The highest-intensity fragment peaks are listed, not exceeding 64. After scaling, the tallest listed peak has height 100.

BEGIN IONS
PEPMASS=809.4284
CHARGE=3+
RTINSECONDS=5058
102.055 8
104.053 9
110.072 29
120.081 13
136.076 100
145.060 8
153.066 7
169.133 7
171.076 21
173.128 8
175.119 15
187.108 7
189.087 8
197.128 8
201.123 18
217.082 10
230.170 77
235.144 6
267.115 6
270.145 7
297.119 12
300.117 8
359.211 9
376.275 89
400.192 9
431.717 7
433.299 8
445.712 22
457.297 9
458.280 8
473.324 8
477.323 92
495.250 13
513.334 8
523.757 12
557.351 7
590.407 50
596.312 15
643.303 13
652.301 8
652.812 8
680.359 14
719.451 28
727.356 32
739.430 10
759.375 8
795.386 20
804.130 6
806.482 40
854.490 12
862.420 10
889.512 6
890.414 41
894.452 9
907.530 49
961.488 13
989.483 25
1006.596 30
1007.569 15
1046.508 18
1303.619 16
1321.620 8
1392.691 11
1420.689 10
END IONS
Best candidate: NREPVMYVGSTSVVTSELTK(+229.16)
Posterior probability: 0.99
Molecular formula: C102[13C]4H177N26[15N]O35S | Calculated monoisotopic mass: 2425.2726 Da | Mass error: -3.8 ppm | Matched intensity: 77% | Bond coverage: 14 of 19 | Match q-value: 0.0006 | Precursor neutral mass: 2425.263 Da | Stretches of unproven order: N1-E3, P4-V5, S10-S12
Labelled peaks:
y1	376.28
y2	477.32
y3	590.41
y4	719.45
y5	806.48
y6	907.53
y7	1006.60
b3	400.19
b5	596.31
b6	727.36
b7	890.41
b7 2+	445.71
b8	989.48
b8 2+	495.25
b9	1046.51
b9 2+	523.76
b12	1321.62
b13	1420.69
y6-H2O	889.51
b12-H2O	1303.62
b12-H2O 2+	652.30
a7	862.42
a8	961.49
a13	1392.69
int. GS	145.06
int. PV-CO	169.13
int. ST-H2O	171.08
int. VT-CO	173.13
int. SV	187.11
int. ST	189.09
int. PV	197.13
int. VT	201.12
int. SE	217.08
immonium E	102.06
immonium M	104.05
immonium Y	136.08
cleaved tag	230.17

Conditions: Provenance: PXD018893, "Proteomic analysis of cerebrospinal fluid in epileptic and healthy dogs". Sample species: Canis lupus familiaris. The sample: material: cerebrospinal fluid. The sample was digested using trypsin. Spectrometer: Q Exactive Plus.